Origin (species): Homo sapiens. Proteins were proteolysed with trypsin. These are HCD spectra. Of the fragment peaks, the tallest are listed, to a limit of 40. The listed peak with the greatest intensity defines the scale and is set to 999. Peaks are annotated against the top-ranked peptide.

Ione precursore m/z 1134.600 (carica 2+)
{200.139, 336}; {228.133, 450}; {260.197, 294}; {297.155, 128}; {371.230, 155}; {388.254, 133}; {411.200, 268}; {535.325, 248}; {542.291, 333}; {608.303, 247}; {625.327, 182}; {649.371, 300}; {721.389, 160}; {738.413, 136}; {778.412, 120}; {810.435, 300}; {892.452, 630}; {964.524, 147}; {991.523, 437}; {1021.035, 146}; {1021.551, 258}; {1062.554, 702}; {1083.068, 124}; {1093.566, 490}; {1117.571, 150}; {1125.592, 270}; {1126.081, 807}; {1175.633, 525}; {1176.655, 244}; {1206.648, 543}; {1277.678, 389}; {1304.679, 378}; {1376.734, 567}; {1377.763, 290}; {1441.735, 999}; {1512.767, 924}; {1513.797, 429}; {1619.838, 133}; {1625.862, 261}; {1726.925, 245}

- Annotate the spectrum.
  y2 260.197 | y3 388.254 | y4 535.325 | y5 649.371 | y6 778.412 | y7 892.452 | y8 991.523 | y9 1062.554 | y10 1175.633 | y11 1304.679 | y12 1441.735 | y12++ 721.389 | y13 1512.767 | y14 1625.862 | y15 1726.925 | y18++ 1021.035 | b2 228.133 | b5 542.291 | b9 964.524 | b10 1093.566 | b11 1206.648 | b12 1277.678 | b13 1376.734 | b15 1619.838 | b15++ 810.435 | y3-NH3 371.230 | b3-H2O 297.155 | b4-H2O 411.200 | b6-H2O 625.327 | b7-H2O 738.413 | a2 200.139 | parent-H2O++ 1125.592 | parent-NH3++ 1126.081

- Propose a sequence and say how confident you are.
  NLSNLTLAHEIAVNENFQLK (very high)